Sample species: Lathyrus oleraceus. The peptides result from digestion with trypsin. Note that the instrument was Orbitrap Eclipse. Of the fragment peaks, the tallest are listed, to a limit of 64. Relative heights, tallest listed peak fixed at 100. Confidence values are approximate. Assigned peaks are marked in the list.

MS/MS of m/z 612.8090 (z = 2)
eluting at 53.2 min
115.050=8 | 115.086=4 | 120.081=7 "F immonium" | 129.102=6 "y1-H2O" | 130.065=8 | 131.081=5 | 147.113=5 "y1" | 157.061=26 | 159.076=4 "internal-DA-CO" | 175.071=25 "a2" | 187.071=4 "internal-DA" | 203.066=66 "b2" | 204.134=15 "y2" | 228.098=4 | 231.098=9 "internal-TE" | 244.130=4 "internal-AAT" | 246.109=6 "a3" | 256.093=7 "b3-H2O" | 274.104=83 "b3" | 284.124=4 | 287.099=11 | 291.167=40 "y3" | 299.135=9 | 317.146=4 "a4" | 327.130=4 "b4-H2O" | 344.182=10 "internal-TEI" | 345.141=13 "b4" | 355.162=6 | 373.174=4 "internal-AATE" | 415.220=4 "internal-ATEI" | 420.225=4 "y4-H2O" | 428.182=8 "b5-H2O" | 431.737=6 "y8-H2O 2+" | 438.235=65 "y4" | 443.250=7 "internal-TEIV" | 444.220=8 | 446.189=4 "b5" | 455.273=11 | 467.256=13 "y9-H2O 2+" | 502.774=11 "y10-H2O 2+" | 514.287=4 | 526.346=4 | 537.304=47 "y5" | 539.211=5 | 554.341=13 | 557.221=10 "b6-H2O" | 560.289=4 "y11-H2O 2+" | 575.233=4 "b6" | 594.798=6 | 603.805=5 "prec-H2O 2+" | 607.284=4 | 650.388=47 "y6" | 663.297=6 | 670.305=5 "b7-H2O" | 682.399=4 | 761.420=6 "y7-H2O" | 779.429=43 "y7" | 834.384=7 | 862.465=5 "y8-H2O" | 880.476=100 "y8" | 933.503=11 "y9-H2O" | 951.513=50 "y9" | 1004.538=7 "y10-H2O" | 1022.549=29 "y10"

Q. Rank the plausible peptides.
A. {"SDAATEIVFSGK": 0.99}

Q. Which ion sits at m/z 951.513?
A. m/z 951.513 represents y9, namely the last 9 residues (ATEIVFSGK), charge 1+.